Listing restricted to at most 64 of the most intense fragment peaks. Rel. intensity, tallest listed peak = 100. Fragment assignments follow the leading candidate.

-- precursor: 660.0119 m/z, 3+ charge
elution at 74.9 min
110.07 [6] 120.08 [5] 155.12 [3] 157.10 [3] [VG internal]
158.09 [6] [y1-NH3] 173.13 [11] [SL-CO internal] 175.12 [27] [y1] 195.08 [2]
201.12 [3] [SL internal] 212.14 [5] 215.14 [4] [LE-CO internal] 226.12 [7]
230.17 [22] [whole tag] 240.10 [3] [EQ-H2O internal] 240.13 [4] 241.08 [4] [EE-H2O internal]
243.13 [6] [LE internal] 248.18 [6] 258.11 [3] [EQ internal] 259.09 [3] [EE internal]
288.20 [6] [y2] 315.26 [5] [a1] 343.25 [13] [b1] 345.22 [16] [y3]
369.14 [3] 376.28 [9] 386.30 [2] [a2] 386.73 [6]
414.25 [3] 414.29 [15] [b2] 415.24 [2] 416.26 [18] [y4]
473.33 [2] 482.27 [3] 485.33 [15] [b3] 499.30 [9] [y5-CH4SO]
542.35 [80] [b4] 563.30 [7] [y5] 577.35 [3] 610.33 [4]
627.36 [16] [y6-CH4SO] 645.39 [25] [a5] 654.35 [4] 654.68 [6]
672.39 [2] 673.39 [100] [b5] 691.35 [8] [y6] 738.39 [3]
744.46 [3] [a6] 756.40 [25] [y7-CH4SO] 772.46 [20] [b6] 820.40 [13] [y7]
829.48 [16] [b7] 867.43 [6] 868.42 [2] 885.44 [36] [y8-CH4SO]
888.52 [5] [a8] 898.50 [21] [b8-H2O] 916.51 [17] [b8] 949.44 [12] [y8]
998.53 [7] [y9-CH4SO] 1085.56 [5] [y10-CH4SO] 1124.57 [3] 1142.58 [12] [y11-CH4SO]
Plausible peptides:
1) [+229.1629]-LAAGMVGSLEEQM[+15.9949]AGLR 99%
Molecular formula: C80[13C]4H145N22[15N]O27S2; Monoisotopic mass: 1977.0226 Da; Intensity explained: 86%; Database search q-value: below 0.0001; Residues the ladder does not order: none

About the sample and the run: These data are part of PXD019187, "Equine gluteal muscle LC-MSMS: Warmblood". Organism of origin: Equus caballus. The sample: strain: Warmblood; material: gluteus medius muscle; mixed groups: myofibrillar myopathy and control horses in one TMT10 set; extract: RIPA buffer protein extract, tryptic peptides. Protein digestion was performed with trypsin. Mass spectrometer: Q Exactive HF.